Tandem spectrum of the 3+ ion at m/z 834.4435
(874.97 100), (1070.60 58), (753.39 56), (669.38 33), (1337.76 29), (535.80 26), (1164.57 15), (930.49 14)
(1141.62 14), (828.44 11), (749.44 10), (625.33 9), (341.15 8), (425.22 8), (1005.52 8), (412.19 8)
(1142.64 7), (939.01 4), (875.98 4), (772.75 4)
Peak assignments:
- y_10, 1070.60
- y_10^2, 535.80
- y_11, 1141.62
- y_13, 1337.76
- y_13^2, 669.38
- y_18^2, 874.97
- y_19^2, 939.01
- b_4, 425.22
- b_6, 625.33
- b_7, 753.39
- b_12, 1164.57
- y_19-NH3^2, 930.49
- b_21-NH3^2, 1005.52
- precursor-H2O^3, 828.44
- int(PGGE), 341.15
- int(PGGEA), 412.19
Candidate: VSHTSLQPGGEAPVAPSAIRADNVK (90%)
PTMs: none; Calculated mass: 2500.3034 Da; Intensity explained: 94%; Organism: Pseudomonas putida

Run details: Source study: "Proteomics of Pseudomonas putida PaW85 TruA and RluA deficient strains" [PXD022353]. Origin (species): Pseudomonas putida KT2440. Conditions of this sample: strain: PaW85 (KT2440 isogenic); material: whole cells; genotype: wild type; medium: M9 glucose + casamino acids; time: mid-log phase. The protease here was trypsin. The data come from LTQ Orbitrap XL.